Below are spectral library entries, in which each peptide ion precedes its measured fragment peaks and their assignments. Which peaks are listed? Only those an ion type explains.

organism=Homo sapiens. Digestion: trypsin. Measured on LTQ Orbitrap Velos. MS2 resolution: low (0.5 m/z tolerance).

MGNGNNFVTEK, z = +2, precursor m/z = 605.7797
1) (596.71, 100) [parent-H2O++]
2) (377.27, 87) [y3]
3) (908.44, 44) [y8]
4) (817.32, 41) [b8-NH3]
5) (511.72, 40) [y9++]
6) (588.19, 27) [b6]
7) (476.24, 22) [y4]
8) (623.33, 22) [y5]
9) (737.37, 22) [y6]
10) (909.42, 21) [y8 isotope]
11) (1079.50, 20) [y10]
12) (834.38, 20) [b8]
13) (851.41, 19) [y7]
14) (540.20, 19) [y10++]
15) (1064.46, 18) [b10]
16) (818.32, 17) [b8-NH3 isotope]
17) (718.22, 14) [b7-NH3]
18) (1022.50, 13) [y9]
19) (835.30, 11) [b8 isotope]
20) (1080.50, 11) [y10 isotope]
21) (1065.46, 9) [b10 isotope]
22) (738.32, 9) [y6 isotope]
23) (571.13, 9) [b6-NH3]
24) (276.18, 9) [y2]
25) (378.27, 8) [y3 isotope]
26) (303.17, 8) [b3]
27) (624.35, 8) [y5 isotope]
28) (474.13, 8) [b5]
29) (1023.41, 7) [y9 isotope]
30) (816.37, 7) [b8-H2O]
31) (918.40, 7) [b9-NH3]
32) (457.19, 6) [b5-NH3]
33) (852.37, 6) [y7 isotope]
34) (735.35, 6) [b7]
35) (570.20, 6) [b6-H2O]
36) (477.25, 5) [y4 isotope]
Conf.: 0.99